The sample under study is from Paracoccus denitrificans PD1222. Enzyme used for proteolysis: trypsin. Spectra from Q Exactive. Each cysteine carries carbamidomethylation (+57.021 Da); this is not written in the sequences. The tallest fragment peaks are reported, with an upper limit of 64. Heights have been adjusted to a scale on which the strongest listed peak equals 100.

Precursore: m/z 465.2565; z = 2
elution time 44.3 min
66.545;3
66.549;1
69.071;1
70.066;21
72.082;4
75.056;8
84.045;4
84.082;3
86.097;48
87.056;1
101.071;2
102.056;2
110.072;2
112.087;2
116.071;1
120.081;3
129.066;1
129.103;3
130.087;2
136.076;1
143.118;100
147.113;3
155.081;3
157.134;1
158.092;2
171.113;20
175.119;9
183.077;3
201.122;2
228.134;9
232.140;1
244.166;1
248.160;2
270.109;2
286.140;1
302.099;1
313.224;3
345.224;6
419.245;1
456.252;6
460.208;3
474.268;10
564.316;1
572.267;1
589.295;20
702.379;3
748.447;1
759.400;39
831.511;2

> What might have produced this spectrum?
GIGIDEGLR (99%)

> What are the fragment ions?
143.118 → a2
86.097 → immonium L/I
759.400 → y7
589.295 → y5
171.113 → b2
474.268 → y4
175.119 → y1
228.134 → b3
345.224 → y3
84.045 → immonium E-H2O
702.379 → y6
158.092 → y1-NH3
112.087 → immonium R-NH3
102.056 → immonium E
286.140 → int GID
302.099 → int DEG
572.267 → y5-NH3

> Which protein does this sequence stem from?
2-dehydro-3-deoxyphosphooctonate aldolase (kdsA, A1B1E4), residues 69 to 77.